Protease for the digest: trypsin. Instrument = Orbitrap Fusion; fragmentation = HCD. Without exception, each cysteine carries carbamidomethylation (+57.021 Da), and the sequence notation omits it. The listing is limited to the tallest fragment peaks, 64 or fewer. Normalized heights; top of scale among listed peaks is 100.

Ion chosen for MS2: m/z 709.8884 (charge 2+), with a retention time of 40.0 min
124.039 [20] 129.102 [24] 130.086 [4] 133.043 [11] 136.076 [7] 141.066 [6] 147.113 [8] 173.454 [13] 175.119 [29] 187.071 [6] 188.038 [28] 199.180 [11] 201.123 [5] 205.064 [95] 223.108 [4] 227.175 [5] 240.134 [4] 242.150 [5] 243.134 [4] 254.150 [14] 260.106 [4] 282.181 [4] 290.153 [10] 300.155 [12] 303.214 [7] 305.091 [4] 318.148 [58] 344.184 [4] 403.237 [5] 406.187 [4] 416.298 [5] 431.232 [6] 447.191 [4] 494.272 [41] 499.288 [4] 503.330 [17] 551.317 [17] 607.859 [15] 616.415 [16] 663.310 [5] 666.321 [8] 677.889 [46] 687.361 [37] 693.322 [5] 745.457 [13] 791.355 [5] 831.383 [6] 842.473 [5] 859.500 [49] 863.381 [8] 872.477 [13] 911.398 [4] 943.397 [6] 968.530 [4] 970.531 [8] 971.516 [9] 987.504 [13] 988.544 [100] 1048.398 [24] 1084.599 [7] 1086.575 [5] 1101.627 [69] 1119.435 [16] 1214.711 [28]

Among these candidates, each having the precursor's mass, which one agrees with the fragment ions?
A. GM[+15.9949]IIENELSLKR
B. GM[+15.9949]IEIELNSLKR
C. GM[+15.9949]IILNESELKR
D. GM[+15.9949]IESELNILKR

The answer is A, GM[+15.9949]IIENELSLKR.

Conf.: firm
Peak annotations: 141.066 = b2-CH4SO, 175.119 = y1, 199.180 = internal-II-CO, 201.123 = internal-LS, 205.064 = b2, 227.175 = internal-II, 243.134 = internal-IE, 254.150 = b3-CH4SO, 290.153 = a3, 303.214 = y2, 318.148 = b3, 403.237 = a4, 416.298 = y3, 431.232 = b4, 503.330 = y4, 551.317 = y9++, 607.859 = y10++, 616.415 = y5, 677.889 = p-CH4SO++, 745.457 = y6, 842.473 = y7-NH3, 859.500 = y7, 970.531 = y8-H2O, 971.516 = y8-NH3, 988.544 = y8, 1084.599 = y9-NH3, 1101.627 = y9, 1214.711 = y10